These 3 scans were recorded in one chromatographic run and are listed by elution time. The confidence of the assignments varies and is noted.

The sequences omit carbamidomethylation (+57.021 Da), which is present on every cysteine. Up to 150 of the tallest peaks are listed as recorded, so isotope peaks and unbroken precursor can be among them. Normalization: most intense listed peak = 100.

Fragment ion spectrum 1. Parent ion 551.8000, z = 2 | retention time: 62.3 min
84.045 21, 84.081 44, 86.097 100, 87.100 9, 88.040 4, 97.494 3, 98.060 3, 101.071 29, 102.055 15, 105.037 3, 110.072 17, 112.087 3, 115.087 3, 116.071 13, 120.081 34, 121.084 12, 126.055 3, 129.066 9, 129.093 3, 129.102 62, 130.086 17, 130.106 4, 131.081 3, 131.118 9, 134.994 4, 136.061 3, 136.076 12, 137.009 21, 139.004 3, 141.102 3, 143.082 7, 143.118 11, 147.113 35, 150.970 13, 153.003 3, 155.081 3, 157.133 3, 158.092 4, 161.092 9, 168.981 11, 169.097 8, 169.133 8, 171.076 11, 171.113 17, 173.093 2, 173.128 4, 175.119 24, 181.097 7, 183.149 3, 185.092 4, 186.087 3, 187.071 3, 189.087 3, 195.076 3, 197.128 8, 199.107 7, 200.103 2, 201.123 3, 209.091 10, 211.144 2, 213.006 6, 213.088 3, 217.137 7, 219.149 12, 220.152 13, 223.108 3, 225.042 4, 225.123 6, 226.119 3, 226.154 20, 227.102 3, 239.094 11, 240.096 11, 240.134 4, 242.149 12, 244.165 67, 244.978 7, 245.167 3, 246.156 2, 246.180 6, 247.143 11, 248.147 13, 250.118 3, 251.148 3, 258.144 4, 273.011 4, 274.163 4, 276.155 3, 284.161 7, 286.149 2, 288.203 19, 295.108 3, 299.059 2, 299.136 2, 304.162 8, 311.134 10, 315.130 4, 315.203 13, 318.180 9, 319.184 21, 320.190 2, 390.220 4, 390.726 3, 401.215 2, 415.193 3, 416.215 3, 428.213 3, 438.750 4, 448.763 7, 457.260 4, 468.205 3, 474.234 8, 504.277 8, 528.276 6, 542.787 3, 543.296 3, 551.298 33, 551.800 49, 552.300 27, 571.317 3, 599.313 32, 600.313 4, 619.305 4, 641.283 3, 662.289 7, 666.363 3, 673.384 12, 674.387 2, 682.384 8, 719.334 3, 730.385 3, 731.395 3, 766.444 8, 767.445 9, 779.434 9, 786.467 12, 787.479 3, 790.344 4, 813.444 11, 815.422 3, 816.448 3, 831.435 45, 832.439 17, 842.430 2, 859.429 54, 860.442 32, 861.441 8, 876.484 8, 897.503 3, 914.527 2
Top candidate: REELAPYPK
Est. probability: 0.50
Annotation: 84.045 Imm-E-H2O | 84.081 Imm-K-NH3 | 86.097 Imm-L/I | 87.100 Imm-L/I iso1 | 102.055 Imm-E | 112.087 Imm-R-NH3 | 129.102 y1-H2O | 130.086 y1-NH3 | 130.106 y1-H2O iso1 | 136.076 Imm-Y | 147.113 y1 | 226.154 y2-H2O | 244.165 y2 | 245.167 y2 iso1 | 286.149 b2 | 415.193 b3 | 504.277 y4 | 528.276 b4 | 542.787 precursor-H2O 2+ | 551.800 precursor 2+ | 552.300 precursor 2+ iso1 | 571.317 a5 | 599.313 b5 | 600.313 b5 iso1 | 831.435 a7 | 832.439 a7 iso1 | 859.429 b7

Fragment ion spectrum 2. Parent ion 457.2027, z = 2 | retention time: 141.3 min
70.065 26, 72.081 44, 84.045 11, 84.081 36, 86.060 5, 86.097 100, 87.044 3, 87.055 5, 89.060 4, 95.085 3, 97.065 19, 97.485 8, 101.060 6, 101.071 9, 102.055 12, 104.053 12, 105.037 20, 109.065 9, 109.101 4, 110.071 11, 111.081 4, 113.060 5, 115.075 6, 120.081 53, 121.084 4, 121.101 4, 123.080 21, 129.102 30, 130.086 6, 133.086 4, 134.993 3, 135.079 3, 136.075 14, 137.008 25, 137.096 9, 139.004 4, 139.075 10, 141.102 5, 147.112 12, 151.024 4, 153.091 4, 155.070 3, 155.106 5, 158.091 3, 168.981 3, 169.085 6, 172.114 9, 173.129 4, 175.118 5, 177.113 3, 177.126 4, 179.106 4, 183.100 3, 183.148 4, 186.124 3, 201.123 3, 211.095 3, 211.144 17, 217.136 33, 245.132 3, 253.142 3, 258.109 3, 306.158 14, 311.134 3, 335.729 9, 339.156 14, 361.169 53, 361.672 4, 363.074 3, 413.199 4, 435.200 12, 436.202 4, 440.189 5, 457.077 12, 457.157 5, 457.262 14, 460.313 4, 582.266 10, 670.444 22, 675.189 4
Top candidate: no reliable match

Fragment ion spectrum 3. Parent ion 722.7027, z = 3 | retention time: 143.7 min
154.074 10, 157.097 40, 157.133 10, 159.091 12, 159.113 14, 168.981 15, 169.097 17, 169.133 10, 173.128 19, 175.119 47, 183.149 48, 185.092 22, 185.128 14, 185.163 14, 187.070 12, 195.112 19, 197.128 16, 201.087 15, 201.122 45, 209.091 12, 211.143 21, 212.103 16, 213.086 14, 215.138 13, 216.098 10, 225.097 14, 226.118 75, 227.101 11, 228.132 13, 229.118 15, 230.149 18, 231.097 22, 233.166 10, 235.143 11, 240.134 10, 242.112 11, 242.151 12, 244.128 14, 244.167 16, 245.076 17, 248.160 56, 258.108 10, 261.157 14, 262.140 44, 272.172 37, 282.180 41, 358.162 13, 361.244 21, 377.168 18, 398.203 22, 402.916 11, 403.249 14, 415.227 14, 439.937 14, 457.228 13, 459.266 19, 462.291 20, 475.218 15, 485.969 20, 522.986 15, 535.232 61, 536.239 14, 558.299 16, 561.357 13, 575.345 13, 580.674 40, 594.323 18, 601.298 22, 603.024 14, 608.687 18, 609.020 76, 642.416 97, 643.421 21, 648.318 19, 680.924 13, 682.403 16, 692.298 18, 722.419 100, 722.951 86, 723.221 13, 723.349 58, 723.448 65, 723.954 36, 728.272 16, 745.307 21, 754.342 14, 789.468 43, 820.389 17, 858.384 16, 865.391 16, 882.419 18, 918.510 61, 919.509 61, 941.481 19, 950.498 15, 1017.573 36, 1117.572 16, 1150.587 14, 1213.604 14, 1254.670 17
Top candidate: not identified

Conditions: Species in the dataset: Macaca mulatta and Rattus norvegicus. Experimental condition: material: dorsolateral prefrontal cortex; time: 19.5 years of age; age group: aged, low tau phosphorylation; extract: heat-stable fraction, total lysate (unenriched). Digest: trypsin. Measured on Q Exactive.